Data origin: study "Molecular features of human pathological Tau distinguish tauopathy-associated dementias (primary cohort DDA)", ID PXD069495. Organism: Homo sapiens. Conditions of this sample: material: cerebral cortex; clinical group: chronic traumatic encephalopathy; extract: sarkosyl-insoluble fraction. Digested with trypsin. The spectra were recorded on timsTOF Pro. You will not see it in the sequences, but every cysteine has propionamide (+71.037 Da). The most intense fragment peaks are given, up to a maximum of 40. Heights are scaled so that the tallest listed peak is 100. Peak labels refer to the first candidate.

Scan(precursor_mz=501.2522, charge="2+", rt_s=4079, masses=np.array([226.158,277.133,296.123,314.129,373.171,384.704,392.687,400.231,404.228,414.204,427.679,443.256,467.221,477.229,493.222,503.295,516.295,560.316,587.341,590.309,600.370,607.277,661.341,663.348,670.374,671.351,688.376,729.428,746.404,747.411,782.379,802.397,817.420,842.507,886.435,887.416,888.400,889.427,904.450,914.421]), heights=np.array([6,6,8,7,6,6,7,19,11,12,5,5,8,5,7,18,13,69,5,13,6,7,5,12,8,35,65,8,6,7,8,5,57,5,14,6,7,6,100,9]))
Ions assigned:
503.295: y5
560.316: y6 +G
688.376: y7 +Q
817.420: y8 +E
904.450: y9 +S
671.351: y7-NH3
886.435: y9-H2O
887.416: y9-NH3
296.123: b3-H2O
Peptide candidates:
#1 PSEQGGALSR | 99%
Modifications: none; Mass error: -3.9 ppm; Cleavages seen: 5 of 9; Source protein: AP-3 complex subunit beta-2 (AP3B2, Q13367); Taxon: Homo sapiens; Precursor neutral mass: 1000.490 Da; Cleavage: one end was not made by the enzyme; Residues whose order the peaks leave open: G6-R10